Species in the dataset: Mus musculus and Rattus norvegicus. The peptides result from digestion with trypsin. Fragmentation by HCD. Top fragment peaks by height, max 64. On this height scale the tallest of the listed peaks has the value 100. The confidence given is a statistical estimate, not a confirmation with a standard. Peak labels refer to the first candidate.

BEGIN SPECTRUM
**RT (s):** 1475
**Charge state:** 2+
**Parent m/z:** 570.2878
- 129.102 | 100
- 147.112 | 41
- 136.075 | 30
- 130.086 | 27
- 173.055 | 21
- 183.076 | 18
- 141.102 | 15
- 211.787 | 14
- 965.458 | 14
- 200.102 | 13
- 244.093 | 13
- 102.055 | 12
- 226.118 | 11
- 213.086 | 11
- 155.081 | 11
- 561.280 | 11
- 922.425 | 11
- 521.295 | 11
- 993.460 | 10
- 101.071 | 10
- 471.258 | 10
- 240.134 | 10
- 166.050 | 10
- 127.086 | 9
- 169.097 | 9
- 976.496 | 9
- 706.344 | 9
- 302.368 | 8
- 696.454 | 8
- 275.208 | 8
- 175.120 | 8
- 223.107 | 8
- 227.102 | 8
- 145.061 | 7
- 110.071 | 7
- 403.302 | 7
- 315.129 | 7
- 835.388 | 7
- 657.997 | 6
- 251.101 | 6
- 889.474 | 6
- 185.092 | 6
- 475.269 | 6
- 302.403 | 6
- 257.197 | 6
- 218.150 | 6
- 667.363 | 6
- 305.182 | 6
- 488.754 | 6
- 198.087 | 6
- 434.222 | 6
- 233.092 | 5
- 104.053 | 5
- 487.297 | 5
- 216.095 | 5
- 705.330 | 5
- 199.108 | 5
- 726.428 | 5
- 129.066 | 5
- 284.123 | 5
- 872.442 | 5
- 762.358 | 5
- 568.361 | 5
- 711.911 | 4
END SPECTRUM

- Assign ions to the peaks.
  - y1 +K, 147.112
- y2 +A, 218.150
- y3 +S, 305.182
- y4 +E, 434.222
- y8, 889.474
- y9 +S, 976.496
- y9^2, 488.754
- b2 +YS, 251.101
- b6, 706.344
- b7 +E, 835.388
- b8 +S, 922.425
- b9 +A, 993.460
- y1-18, 129.102
- y1-17, 130.086
- y8-17, 872.442
- b2-18, 233.092
- a2, 223.107
- a9, 965.458
- precursor-18^2, 561.280
- Imm-E, 102.055
- Imm-Y, 136.075

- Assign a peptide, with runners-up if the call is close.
  YSALRDESAK (0.99)

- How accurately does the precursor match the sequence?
  Calculation gives m/z 570.2882, hence an error of -0.7 ppm.

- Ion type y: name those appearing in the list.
  y1, y2, y3, y4, y8 and y9.

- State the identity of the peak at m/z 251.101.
  Peak m/z 251.101 -> b2: the first 2 residues (YS), charge 1+.

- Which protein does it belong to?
  Liprin-alpha 4 (Ppfia4, B8QI36, Mus musculus), residues 510 to 519.